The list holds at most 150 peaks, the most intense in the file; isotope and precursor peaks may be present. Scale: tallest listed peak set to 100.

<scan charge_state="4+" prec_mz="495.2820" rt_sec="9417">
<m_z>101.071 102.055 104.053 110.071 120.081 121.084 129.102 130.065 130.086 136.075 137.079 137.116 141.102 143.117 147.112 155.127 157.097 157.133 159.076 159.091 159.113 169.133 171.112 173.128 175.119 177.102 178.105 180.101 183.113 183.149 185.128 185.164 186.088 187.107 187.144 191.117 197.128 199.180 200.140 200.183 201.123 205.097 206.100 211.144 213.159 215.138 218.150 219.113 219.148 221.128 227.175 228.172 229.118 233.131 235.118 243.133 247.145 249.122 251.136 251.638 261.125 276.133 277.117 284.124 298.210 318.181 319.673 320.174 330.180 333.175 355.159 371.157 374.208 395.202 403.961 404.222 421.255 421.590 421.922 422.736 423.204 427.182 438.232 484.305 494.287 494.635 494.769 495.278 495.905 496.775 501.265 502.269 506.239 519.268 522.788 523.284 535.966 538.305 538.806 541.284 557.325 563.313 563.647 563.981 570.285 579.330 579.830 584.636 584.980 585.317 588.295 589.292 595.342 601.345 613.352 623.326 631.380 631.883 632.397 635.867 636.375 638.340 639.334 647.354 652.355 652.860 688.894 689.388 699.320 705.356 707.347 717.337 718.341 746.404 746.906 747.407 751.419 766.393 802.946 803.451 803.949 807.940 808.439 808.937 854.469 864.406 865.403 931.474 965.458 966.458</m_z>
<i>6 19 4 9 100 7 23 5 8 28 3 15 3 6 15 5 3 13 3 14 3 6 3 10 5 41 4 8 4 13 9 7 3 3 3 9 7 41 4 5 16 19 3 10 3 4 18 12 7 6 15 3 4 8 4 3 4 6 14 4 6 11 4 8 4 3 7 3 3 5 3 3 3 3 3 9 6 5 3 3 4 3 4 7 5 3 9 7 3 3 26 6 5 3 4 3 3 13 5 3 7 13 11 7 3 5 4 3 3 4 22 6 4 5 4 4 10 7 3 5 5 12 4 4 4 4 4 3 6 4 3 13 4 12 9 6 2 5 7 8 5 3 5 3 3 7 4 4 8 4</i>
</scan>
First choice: LLM[Oxidation]LDDQRLLLPHWAK, near certain
PTMs: oxidation on M3
Elemental formula: C91H148N24O23S
Theoretical neutral mass: 1977.0870 Da
Precursor mass error: +6.0 ppm
Share of listed intensity explained: 28%
Species: Homo sapiens
Order not fixed by the main ion series: Q7-L10
Annotation: [(101.07, "imm(Q)"), (104.05, "imm(M)"), (110.07, "imm(H)"), (129.10, "y1-H2O"), (130.09, "y1-NH3"), (147.11, "y1"), (159.09, "imm(W)"), (199.18, "a2"), (200.14, "y2-H2O"), (200.18, "a2 isotope"), (201.12, "y2-NH3"), (218.15, "y2"), (227.18, "b2"), (319.67, "y5^2"), (320.17, "y5^2 isotope"), (374.21, "b3"), (404.22, "y3"), (421.26, "y10^3"), (421.59, "y10^3 isotope"), (421.92, "y10^3 2nd isotope"), (495.28, "p^4"), (541.28, "y4"), (584.64, "y14^3"), (631.38, "y10^2"), (631.88, "y10^2 isotope"), (638.34, "y5"), (688.89, "y11^2"), (717.34, "b6"), (718.34, "b6 isotope"), (746.40, "y12^2"), (746.91, "y12^2 isotope"), (747.41, "y12^2 2nd isotope"), (751.42, "y6"), (802.95, "y13^2"), (803.45, "y13^2 isotope"), (803.95, "y13^2 2nd isotope")]

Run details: Species sampled: Homo sapiens. Sample conditions: material: prostate tissue (FFPE radical prostatectomy); extract: whole cell protein extract, SAX fractionated; method: Super-SILAC spike-in reference, Q Exactive. Proteins were cut into peptides with trypsin. Fragmented by HCD.